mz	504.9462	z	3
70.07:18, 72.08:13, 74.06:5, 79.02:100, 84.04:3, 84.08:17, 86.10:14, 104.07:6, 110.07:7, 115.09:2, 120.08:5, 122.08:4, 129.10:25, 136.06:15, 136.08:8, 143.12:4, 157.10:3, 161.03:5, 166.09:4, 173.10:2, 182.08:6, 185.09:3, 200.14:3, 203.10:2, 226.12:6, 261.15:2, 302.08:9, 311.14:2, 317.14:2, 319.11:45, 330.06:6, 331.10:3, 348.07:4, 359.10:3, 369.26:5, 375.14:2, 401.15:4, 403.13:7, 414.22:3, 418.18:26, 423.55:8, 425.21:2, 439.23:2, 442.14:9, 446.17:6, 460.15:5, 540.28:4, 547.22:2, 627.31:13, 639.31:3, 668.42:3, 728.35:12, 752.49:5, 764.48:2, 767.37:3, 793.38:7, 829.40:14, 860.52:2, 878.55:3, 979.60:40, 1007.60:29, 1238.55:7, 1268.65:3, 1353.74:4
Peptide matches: no confident match

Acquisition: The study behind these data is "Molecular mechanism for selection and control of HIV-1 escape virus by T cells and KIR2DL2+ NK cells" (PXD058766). The study covers Homo sapiens and Human immunodeficiency virus 1. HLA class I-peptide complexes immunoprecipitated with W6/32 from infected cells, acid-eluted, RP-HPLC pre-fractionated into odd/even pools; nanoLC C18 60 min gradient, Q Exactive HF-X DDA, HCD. There was no protease digestion in this experiment.